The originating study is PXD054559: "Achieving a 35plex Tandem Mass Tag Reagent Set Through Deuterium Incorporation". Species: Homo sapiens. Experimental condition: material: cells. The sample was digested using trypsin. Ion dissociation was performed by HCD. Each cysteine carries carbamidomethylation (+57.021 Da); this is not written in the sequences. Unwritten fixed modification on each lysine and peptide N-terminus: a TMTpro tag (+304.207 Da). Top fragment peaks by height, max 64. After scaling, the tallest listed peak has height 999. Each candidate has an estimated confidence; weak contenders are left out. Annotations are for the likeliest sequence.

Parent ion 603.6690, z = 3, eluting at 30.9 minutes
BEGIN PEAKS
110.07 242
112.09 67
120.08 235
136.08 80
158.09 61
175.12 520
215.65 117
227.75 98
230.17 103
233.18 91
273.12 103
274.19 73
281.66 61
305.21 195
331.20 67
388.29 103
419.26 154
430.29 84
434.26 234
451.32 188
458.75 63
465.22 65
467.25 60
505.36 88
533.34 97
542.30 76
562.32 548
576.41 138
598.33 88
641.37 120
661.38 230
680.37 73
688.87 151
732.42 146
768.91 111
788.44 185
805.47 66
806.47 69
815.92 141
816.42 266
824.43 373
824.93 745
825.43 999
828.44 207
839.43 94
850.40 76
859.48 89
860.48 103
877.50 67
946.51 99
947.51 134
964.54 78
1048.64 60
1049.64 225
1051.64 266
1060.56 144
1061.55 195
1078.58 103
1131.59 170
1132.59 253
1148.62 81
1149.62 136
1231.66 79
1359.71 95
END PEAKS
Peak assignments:
112.09 → imm(R-NH3)
120.08 → imm(F)
158.09 → y(1)-NH3
175.12 → y(1)
215.65 → y(3) 2+
273.12 → int ANS
274.19 → y(2)
305.21 → cleaved tag
430.29 → y(3)
434.26 → b(1)
542.30 → y(4)-NH3
562.32 → b(2)
641.37 → y(5)-NH3
661.38 → b(3)
732.42 → b(4)
788.44 → y(6)-NH3
805.47 → y(6)
859.48 → y(7)-NH3
946.51 → y(8)-NH3
1060.56 → y(9)-NH3
1131.59 → y(10)-NH3
1148.62 → y(10)
Proposed sequence: EQVANSAFVERVR
Match confidence: 99%
Calculated mass: 1807.9865 Da
Mass error: -0.8 ppm
Matched intensity: 35%
Stretches of unproven order: N5-A7, F8-E10